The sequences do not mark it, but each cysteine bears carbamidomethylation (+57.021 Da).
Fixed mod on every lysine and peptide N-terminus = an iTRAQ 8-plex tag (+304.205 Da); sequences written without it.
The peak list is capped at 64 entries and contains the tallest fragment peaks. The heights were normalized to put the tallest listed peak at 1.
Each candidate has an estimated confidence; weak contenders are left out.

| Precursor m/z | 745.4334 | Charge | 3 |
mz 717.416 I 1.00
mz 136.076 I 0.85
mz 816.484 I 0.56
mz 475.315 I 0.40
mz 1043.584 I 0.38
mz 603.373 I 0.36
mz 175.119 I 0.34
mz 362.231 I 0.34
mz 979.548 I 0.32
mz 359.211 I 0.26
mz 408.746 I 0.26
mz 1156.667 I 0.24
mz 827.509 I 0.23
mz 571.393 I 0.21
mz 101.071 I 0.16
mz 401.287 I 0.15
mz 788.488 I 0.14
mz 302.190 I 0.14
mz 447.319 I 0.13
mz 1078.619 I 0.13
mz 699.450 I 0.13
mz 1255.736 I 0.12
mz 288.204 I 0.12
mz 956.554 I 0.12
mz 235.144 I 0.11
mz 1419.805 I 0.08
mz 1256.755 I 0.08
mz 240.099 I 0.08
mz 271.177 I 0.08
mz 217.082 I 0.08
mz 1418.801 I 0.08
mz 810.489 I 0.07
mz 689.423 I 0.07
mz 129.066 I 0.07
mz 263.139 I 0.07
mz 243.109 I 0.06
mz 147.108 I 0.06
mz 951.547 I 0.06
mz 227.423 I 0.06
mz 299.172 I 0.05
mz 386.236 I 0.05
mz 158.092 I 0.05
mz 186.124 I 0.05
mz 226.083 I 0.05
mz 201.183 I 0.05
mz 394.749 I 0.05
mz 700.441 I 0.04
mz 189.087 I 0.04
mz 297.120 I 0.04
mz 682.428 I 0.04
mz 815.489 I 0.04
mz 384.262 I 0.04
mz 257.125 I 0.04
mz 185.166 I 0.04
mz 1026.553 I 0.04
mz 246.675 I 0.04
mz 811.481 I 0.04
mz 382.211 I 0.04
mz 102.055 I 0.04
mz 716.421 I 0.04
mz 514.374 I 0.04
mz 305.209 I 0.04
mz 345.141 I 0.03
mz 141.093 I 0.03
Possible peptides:
1. GIQNVYVLSEQQGLLLR, probability 0.99
Monoisotopic mass: 2233.2737 Da | Cleavages seen: 16 of 16 | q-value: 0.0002 | From protein: Major vault protein (MVP, A0A452DVK6) | Location: 319-335 | Species: Capra hircus
Assignments: 101.071 is immonium Q; 102.055 is immonium E; 136.076 is immonium Y; 158.092 is y1-NH3; 175.119 is y1; 189.087 is internal SE-CO; 217.082 is internal SE; 235.144 is internal VY-CO; 243.109 is internal QN; 257.125 is internal QQ; 263.139 is internal VY; 271.177 is y2-NH3; 288.204 is y2; 299.172 is internal QGL; 345.141 is internal SEQ; 362.231 is b1; 384.262 is y3-NH3; 401.287 is y3; 447.319 is a2; 475.315 is b2; 514.374 is y4; 571.393 is y5; 603.373 is b3; 682.428 is y6-NH3; 689.423 is a4; 699.450 is y6; 717.416 is b4; 788.488 is a5; 810.489 is y7-NH3; 816.484 is b5; 827.509 is y7; 956.554 is y8; 979.548 is b6; 1026.553 is y9-NH3; 1043.584 is y9; 1078.619 is b7; 1156.667 is y10; 1255.736 is y11; 1418.801 is y12; 1419.805 is y12 iso1

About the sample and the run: Source species: Capra hircus. Sample conditions: strain: Anhui white goat; material: ovary; itraq mix: prepubertal and pubertal ovaries. Digestion protease: trypsin. Analysis was carried out on Q Exactive HF.